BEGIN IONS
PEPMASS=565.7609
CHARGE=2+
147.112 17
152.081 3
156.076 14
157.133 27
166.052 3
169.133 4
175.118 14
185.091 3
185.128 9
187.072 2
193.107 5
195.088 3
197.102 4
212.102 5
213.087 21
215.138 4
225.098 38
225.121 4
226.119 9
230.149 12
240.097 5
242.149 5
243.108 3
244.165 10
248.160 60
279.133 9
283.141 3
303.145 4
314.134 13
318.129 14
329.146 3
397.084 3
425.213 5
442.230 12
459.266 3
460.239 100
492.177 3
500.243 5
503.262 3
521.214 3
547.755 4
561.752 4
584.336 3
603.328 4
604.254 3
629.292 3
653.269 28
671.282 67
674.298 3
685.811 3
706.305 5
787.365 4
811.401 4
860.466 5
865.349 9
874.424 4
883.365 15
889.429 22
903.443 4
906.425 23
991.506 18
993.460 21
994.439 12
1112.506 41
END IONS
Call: HSSLMDPDTK - high, 99%
PTMs: none; Calculated mass: 1129.5074 Da; Mass error: -0.1 ppm; Matched intensity: 60%; Bonds covered: 6 of 9; Organism: Homo sapiens; Measured neutral mass: 1129.507 Da; Cleavage: one end was not made by the enzyme
Labelled peaks: y1 = 147.112 | internal DP-CO = 185.091 | a2 = 197.102 | internal DP = 213.087 | b2 = 225.098 | y2-H2O = 230.149 | y2 = 248.160 | y5-H2O(2+) = 279.133 | internal PDT = 314.134 | b4 = 425.213 | y4-H2O = 442.230 | y4 = 460.239 | b6-H2O = 653.269 | b6 = 671.282 | y6 = 706.305 | b8-H2O = 865.349 | b8 = 883.365 | y8 = 906.425 | y9 = 993.460

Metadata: Sample species: Homo sapiens. The sample: strain: HCT116; material: cells; treatment: doxorubicin and biotin; dose: doxorubicin 1 µM; biotin 50 µM; time: 24 h; medium: McCoy's 5A with dialyzed FBS; extract: streptavidin enrichment of biotinylated proteins. The proteins were cleaved with trypsin. MS used: Q Exactive. Note that fragments of known charge are reported as if singly charged.